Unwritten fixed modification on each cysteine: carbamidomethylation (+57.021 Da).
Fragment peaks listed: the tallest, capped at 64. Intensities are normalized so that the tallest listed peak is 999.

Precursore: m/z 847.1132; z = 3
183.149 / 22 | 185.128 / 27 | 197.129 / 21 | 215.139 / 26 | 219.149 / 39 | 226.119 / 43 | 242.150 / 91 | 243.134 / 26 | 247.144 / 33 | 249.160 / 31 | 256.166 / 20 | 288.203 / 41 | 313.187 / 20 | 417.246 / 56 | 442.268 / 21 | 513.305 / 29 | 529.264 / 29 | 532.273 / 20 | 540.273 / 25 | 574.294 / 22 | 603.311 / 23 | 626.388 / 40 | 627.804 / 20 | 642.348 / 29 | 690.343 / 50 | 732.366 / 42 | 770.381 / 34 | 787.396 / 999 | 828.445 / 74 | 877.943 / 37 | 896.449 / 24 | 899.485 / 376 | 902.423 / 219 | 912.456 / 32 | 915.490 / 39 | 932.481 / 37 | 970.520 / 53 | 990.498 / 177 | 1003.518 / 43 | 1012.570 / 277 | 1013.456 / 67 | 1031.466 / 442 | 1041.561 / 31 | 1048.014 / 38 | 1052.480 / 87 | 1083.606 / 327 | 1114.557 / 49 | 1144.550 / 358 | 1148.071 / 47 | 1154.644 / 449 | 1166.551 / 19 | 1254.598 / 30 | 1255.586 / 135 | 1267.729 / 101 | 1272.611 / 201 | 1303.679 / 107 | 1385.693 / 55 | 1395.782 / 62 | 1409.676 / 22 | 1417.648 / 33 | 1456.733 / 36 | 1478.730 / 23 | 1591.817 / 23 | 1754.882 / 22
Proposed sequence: KIEAALSDALAALQIEDPSADELR
Estimated confidence: 99%
Modifications: none; Precursor error: +0.0 ppm; Intensity explained: 78%; Bonds covered: 18 of 23; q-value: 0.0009; Cleavage: one end was not made by the enzyme; Residues the ladder does not order: K1-A4, S7-D8, L23-R24
Peaks accounted for:
183.149 / 22 (unknown) | 185.128 / 27 (AL internal) | 197.129 / 21 (unknown) | 215.139 / 26 (IE-CO internal) | 219.149 / 39 (unknown) | 226.119 / 43 (unknown) | 242.150 / 91 (LQ internal) | 243.134 / 26 (IE internal) | 247.144 / 33 (unknown) | 249.160 / 31 (unknown) | 256.166 / 20 (AAL internal) | 288.203 / 41 (y2) | 313.187 / 20 (ALQ internal) | 417.246 / 56 (y3) | 442.268 / 21 (b4) | 513.305 / 29 (b5) | 529.264 / 29 (unknown) | 532.273 / 20 (y4) | 540.273 / 25 (unknown) | 574.294 / 22 (unknown) | 603.311 / 23 (y5) | 626.388 / 40 (b6) | 627.804 / 20 (y11-H2O++) | 642.348 / 29 (unknown) | 690.343 / 50 (y6) | 732.366 / 42 (unknown) | 770.381 / 34 (unknown) | 787.396 / 999 (y7) | 828.445 / 74 (b8) | 877.943 / 37 (unknown) | 896.449 / 24 (unknown) | 899.485 / 376 (b9) | 902.423 / 219 (y8) | 912.456 / 32 (unknown) | 915.490 / 39 (unknown) | 932.481 / 37 (unknown) | 970.520 / 53 (unknown) | 990.498 / 177 (unknown) | 1003.518 / 43 (unknown) | 1012.570 / 277 (b10) | 1013.456 / 67 (y9-H2O) | 1031.466 / 442 (y9) | 1041.561 / 31 (unknown) | 1048.014 / 38 (unknown) | 1052.480 / 87 (unknown) | 1083.606 / 327 (b11) | 1114.557 / 49 (unknown) | 1144.550 / 358 (y10) | 1148.071 / 47 (unknown) | 1154.644 / 449 (b12) | 1166.551 / 19 (unknown) | 1254.598 / 30 (y11-H2O) | 1255.586 / 135 (y11-NH3) | 1267.729 / 101 (b13) | 1272.611 / 201 (y11) | 1303.679 / 107 (unknown) | 1385.693 / 55 (y12) | 1395.782 / 62 (b14) | 1409.676 / 22 (unknown) | 1417.648 / 33 (unknown) | 1456.733 / 36 (y13) | 1478.730 / 23 (unknown) | 1591.817 / 23 (unknown) | 1754.882 / 22 (unknown)

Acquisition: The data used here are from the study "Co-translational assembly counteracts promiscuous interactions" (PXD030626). The sample under study is from Saccharomyces cerevisiae. Experimental condition: material: affinity pull-down eluate. The protease used was trypsin. The instrument was Orbitrap Fusion Lumos. Peaks come from MaxQuant's processed lists, in which most multiply charged fragments are given as 1+.